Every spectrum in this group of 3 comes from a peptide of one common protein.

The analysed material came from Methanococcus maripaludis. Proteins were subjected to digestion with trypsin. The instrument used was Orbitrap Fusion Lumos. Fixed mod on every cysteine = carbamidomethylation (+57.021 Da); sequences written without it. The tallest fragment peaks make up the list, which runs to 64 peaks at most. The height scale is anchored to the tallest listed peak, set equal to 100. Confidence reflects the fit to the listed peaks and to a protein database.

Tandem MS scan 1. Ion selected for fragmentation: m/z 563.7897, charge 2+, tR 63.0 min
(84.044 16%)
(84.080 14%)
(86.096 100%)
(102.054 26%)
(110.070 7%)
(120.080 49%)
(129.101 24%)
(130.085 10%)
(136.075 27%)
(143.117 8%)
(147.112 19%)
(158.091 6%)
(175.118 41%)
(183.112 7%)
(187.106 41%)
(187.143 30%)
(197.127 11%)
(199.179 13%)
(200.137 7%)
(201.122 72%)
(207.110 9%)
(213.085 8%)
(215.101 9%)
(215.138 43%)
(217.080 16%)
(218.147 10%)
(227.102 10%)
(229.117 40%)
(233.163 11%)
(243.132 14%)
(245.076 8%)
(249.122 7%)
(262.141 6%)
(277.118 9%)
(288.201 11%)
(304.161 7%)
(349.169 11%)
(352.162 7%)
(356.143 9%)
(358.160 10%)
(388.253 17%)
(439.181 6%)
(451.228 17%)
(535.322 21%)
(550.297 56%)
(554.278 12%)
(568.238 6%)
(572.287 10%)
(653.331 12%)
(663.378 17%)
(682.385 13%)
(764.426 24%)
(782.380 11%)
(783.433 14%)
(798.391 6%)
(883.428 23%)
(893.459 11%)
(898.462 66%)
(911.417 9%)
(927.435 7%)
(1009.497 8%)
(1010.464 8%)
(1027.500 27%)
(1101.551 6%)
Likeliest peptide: VEDTFFGLAK
Confidence: confident
Annotated peaks:
mz,ion
86.096,imm L/I
201.122,a2
898.462,y8
120.080,imm F
229.117,b2
1027.500,y9
102.054,imm E
129.101,y1-H2O
535.322,y5
147.112,y1
388.253,y4
84.044,imm E-H2O
84.080,imm K-NH3
783.433,y7
682.385,y6
130.085,y1-NH3
218.147,y2
1010.464,y9-NH3
1009.497,y9-H2O
200.137,y2-H2O
352.162,internal FFG

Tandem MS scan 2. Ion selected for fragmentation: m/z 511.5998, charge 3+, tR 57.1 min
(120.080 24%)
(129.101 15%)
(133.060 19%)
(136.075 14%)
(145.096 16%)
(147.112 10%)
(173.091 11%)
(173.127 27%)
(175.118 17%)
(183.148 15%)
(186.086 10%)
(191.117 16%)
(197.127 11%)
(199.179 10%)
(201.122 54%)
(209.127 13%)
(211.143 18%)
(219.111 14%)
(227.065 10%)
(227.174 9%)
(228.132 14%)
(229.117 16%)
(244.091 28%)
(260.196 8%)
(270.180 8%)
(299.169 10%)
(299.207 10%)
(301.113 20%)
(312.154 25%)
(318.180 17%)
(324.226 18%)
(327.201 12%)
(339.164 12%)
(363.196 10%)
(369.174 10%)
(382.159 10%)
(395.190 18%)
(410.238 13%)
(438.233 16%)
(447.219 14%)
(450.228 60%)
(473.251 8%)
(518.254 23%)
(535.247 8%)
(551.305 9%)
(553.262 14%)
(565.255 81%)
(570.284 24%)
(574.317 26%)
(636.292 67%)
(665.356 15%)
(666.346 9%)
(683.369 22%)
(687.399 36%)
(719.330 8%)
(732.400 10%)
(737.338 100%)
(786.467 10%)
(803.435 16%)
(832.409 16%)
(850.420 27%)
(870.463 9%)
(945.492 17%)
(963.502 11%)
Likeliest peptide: DQGLGVLLTADSTSR
Confidence: confident
Annotated peaks:
mz,ion
737.338,y7
565.255,y5
636.292,y6
450.228,y4
244.091,b2
850.420,y8
570.284,b6
683.369,b7
301.113,b3
175.118,y1
945.492,y9-H2O
832.409,y8-H2O
145.096,internal TA-CO
665.356,b7-H2O
228.132,internal GLG
553.262,b6-NH3
327.201,internal GLGV
173.091,internal TA
963.502,y9
227.065,b2-NH3
299.169,internal QGL
369.174,y7++
186.086,internal QG
199.179,internal LL-CO
363.196,y3
666.346,b7-NH3
227.174,internal LL
270.180,internal LGV
719.330,y7-H2O
473.251,y9-H2O++

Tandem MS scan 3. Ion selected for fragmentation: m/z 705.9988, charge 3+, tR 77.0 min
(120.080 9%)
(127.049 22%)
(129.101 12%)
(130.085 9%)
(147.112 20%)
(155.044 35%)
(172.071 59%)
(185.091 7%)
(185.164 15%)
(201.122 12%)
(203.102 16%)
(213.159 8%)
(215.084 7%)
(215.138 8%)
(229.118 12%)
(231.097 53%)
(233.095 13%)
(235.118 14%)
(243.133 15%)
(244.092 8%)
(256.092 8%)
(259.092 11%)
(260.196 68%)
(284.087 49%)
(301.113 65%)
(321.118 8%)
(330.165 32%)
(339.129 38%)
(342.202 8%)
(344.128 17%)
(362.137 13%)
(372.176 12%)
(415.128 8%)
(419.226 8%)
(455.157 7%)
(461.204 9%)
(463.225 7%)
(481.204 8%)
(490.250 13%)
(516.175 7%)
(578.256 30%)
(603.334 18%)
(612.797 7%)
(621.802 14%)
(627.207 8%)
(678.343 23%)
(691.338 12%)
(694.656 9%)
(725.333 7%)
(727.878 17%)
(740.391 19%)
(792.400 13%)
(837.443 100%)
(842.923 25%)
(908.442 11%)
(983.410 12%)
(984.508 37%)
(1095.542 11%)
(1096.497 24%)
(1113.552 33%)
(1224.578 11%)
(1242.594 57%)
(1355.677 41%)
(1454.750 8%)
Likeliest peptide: GNEMTEVIEEFPHLDDIK
Confidence: confident
Annotated peaks:
mz,ion
837.443,y7
260.196,y2
301.113,b3
172.071,b2
1242.594,y10
231.097,internal TE
284.087,b3-NH3
1355.677,y11
984.508,y8
155.044,b2-NH3
1113.552,y9
330.165,internal TEV
578.256,internal PHLDD
842.923,y14++
678.343,y11++
147.112,y1
740.391,y6
603.334,y5
344.128,internal EMT-H2O
727.878,y12++
203.102,internal TE-CO
185.164,internal VI-CO
243.133,internal IE
235.118,internal PH
621.802,y10++
362.137,internal EMT
490.250,y4
233.095,internal MT
792.400,y13++
201.122,internal EV-CO
129.101,y1-H2O
372.176,internal IEE
691.338,internal PHLDDI
229.118,internal EV
259.092,internal EE
1224.578,y10-H2O
1095.542,y9-H2O
908.442,y15++
120.080,imm F
461.204,internal MTEV
130.085,y1-NH3
1454.750,y12
415.128,b4-NH3
419.226,y7++
215.138,internal IE-CO
481.204,internal HLDD
213.159,internal VI
244.092,internal NE
342.202,internal EVI
215.084,internal MT-H2O
463.225,internal PHLD
516.175,b5-NH3
612.797,y10-H2O++

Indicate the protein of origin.
A-type ATP synthase subunit A (atpA, Q6LYE7).

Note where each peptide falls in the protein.
VEDTFFGLAK (215-224), GNEMTEVIEEFPHLDDIK (263-280), DQGLGVLLTADSTSR (319-333).

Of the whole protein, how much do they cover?
43/586 residues (7%).